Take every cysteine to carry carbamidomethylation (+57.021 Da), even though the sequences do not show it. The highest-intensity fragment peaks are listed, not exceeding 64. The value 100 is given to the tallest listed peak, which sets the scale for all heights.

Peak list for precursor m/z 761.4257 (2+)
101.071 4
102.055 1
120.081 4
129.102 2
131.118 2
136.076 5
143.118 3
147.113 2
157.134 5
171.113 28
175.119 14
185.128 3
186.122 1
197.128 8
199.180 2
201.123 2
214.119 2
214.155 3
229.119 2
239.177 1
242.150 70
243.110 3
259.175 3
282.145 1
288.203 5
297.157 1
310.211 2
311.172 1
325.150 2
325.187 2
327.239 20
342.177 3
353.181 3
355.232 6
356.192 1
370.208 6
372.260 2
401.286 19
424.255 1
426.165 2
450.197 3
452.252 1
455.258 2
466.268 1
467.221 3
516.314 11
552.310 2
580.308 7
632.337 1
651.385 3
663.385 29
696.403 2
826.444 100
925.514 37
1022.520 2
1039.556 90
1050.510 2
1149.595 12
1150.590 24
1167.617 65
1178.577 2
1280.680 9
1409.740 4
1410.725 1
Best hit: IGALQNVYFDIIR, probability 0.99
Modified residues: none; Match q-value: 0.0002; Protein: AT05261p (CG31652, Q58CJ1); Organism: Drosophila melanogaster; Observed mass: 1520.837 Da; Order not fixed by the main ion series: I1-G2
Annotation: 826.444 -> y6+ | 1039.556 -> y8+ | 242.150 -> b3+ | 1167.617 -> y9+ | 925.514 -> y7+ | 663.385 -> y5+ | 171.113 -> b2+ | 1150.590 -> y9-NH3+ | 327.239 -> a4+ | 401.286 -> y3+ | 175.119 -> y1+ | 1149.595 -> y9-H2O+ | 516.314 -> y4+ | 580.308 -> b6-NH3+ | 355.232 -> b4+ | 370.208 -> int GALQ | 136.076 -> Y immonium | 288.203 -> y2+ | 157.134 -> int AL-CO | 101.071 -> Q immonium | 120.081 -> F immonium | 185.128 -> int AL | 214.155 -> a3+ | 342.177 -> int QNV | 143.118 -> a2+ | 243.110 -> int QN | 1022.520 -> y8-NH3+ | 696.403 -> b7+ | 455.258 -> int LQNV | 426.165 -> int YFD | 229.119 -> int DI | 214.119 -> int NV | 201.123 -> int DI-CO | 466.268 -> b5-NH3+ | 356.192 -> int LQN | 632.337 -> y10-NH3++ | 186.122 -> int NV-CO

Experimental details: Biological source: Drosophila melanogaster. Conditions of this sample: strain: w1118; material: sperm from seminal vesicles; time: 7 days old; medium: cornmeal medium. The protein sample was treated with trypsin for digestion. What were the spectra measured on? Q Exactive.